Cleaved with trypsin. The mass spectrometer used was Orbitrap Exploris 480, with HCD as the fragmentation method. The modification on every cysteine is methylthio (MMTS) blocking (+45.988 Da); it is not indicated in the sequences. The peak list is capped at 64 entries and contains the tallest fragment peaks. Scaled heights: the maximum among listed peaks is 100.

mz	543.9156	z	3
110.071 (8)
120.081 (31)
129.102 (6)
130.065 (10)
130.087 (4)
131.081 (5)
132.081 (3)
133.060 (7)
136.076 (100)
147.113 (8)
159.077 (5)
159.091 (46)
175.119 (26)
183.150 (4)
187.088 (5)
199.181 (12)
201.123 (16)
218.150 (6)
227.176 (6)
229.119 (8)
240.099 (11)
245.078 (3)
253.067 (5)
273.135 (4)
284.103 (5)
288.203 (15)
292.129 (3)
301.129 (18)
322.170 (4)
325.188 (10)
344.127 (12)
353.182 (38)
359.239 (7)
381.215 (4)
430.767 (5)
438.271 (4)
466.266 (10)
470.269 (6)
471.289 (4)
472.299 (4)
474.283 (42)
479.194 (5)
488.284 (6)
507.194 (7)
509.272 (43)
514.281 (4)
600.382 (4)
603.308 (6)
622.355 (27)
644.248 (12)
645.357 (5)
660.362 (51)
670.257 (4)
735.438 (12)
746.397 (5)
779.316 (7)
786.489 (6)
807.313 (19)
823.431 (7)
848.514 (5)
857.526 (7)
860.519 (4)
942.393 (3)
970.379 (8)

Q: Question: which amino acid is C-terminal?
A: Arginine (R).

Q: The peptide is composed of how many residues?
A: 11 residues long.

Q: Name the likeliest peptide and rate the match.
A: YHPMDYYWWLR
Confidence: firm

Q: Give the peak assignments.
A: 110.071 -> immonium H; 136.076 -> immonium Y; 159.091 -> immonium W; 175.119 -> y1; 273.135 -> a2; 288.203 -> y2; 301.129 -> b2; 322.170 -> y4-NH3++; 344.127 -> PMD internal; 474.283 -> y3; 507.194 -> PMDY internal; 644.248 -> b5; 660.362 -> y4; 670.257 -> PMDYY internal; 779.316 -> a6; 807.313 -> b6; 823.431 -> y5; 970.379 -> b7

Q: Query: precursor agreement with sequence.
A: The error is +0.9 ppm relative to the theoretical m/z of 543.9151.

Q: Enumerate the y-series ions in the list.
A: y1, y2, y3, y4 and y5.

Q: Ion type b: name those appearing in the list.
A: b2, b5, b6 and b7.